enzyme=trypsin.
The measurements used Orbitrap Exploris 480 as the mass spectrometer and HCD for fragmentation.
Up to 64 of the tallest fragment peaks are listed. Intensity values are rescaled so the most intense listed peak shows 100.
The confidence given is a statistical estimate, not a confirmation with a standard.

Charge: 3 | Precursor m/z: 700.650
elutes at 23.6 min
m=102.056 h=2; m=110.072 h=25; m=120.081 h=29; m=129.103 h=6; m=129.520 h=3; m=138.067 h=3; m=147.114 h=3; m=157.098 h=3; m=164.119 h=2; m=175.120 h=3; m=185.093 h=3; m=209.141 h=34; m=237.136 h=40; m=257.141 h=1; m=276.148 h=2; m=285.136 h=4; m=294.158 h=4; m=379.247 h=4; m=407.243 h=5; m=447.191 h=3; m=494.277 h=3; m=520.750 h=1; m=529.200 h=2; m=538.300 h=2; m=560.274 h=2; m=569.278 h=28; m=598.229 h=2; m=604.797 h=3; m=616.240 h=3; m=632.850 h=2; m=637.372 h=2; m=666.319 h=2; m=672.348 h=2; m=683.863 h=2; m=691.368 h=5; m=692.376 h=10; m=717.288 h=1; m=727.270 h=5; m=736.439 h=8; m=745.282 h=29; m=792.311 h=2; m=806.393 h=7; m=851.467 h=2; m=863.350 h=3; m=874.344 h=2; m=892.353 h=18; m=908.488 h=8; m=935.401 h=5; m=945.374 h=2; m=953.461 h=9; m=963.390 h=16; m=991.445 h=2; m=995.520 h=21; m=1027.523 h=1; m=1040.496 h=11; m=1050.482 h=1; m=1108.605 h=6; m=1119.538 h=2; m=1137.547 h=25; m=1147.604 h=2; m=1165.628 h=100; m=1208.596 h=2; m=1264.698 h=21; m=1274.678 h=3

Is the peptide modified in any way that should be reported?
Yes, this peptide carries deamidation on N4.

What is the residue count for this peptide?
Peptide length = 18 residues.

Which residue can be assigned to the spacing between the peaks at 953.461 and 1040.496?
The separation is 87.035, consistent with serine (S) at residue mass 87.032.

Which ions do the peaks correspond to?
imm E (102.056) | imm H (110.072) | imm F (120.081) | y1-H2O (129.103) | y1 (147.114) | int(PS-CO) (157.098) | int(PS) (185.093) | a2 (257.141) | b2 (285.136) | y5-NH3(2+) (294.158) | int(PSFD) (447.191) | y9(2+) (520.750) | y10-H2O(2+) (560.274) | y10(2+) (569.278) | b5-H2O (598.229) | y11(2+) (604.797) | b5 (616.240) | y6 (691.368) | a6 (717.288) | b6-H2O (727.270) | b6 (745.282) | y7 (806.393) | b7-H2O (874.344) | b7 (892.353) | a8 (935.401) | b8-H2O (945.374) | y8 (953.461) | b8 (963.390) | y9 (1040.496) | y10-H2O (1119.538) | y10 (1137.547) | y11 (1208.596)

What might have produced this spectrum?
HFEN(+0.98)SEFAPSFDSEEAKK
Posterior probability: 0.95

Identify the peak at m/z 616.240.
Identity of m/z 616.240: b5 - the first 5 residues (HFENS), charge 1+.

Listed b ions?
b2, b5, b6, b7 and b8.

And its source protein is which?
cytochrome-c3 hydrogenase (C3Y92_13765, A0A4P6HM32, Solidesulfovibrio carbinolicus), residues 242 to 259.